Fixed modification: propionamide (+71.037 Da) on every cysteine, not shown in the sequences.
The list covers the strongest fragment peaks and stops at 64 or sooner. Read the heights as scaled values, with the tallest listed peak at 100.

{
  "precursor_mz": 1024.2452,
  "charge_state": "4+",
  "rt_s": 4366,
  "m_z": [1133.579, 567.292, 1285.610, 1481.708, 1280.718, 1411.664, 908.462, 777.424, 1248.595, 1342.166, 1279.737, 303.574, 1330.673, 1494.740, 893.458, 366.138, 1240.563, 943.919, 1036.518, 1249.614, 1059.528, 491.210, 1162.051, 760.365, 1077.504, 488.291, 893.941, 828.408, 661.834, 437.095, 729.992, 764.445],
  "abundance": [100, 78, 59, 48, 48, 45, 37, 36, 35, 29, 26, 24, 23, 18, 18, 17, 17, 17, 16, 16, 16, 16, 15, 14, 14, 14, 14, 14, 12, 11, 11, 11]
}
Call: TFPNHYSIVTGLYPESHGIIDNNIYDPQMNANFALK, probability 0.90
Theoretical neutral mass: 4092.9680 Da; Precursor error: -4.0 ppm; Intensity explained: 55%; Bond coverage: 9 of 35; Source protein: Ectonucleotide pyrophosphatase/phosphodiesterase family member 1 (ENPP1, F1MNS5); Location: 256-291; Protein's organism: Bos taurus; Order not shown by the fragments: T1-V9, T10-L12, Y13-N23, N30-K36
Peak labels: 567.292 y10++, 777.424 y7+, 908.462 y8+, 1036.518 y9+, 1059.528 b9+, 1133.579 y10+, 1248.595 y11+, 1285.610 b23++, 1330.673 b12+, 1342.166 b24++, 1411.664 y12+

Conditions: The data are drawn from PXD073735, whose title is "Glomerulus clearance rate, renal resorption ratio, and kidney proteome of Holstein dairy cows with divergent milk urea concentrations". Derived from Bos taurus. Sample details: strain: German Holstein; material: kidney cortex and medulla; medium: total mixed ration, 15% crude protein. Digestion was done with trypsin. The instrument in this experiment was Q Exactive HF.